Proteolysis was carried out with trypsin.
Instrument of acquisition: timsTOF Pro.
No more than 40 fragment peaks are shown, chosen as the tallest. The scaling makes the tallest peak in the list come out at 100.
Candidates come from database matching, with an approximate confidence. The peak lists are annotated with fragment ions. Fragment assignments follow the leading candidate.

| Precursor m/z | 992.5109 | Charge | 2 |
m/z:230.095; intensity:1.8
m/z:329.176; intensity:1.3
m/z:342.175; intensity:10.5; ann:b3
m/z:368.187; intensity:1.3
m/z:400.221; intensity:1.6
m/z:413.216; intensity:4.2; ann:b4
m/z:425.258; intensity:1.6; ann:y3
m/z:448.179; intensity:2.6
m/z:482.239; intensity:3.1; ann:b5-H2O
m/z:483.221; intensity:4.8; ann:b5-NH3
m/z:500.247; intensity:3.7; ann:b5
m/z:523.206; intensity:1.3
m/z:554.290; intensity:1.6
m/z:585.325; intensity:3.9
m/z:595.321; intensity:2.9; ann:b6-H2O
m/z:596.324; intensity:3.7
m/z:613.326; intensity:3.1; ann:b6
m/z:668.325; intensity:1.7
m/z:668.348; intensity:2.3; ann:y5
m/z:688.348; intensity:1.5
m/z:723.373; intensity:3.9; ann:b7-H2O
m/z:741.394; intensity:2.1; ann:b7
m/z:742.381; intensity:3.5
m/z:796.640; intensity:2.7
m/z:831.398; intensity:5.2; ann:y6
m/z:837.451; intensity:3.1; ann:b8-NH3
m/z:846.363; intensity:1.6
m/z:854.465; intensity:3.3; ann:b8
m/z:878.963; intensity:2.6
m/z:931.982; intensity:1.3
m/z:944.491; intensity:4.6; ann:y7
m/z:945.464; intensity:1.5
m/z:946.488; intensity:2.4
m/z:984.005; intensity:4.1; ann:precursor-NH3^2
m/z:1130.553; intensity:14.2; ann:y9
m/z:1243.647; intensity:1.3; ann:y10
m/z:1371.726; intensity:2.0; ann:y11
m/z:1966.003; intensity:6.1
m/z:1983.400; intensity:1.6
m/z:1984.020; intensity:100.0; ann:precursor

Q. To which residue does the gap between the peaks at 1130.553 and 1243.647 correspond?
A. The residue matching the gap of 113.094 is leucine or isoleucine (L/I), residue mass 113.084.

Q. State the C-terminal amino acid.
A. R, arginine.

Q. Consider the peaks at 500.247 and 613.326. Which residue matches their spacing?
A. The observed gap, 113.079, agrees with the residue mass of leucine or isoleucine (L/I), 113.084.

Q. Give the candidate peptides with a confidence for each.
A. NNLASIQLGELYNEIHR
Confidence: very strong, 99%

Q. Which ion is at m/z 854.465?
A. The peak at m/z 854.465 belongs to b8, i.e. the first 8 residues (NNLASIQL), charge 1+.

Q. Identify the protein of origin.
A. Uncharacterized protein (Amuc_1717, B2UMH9), residues 474 to 490.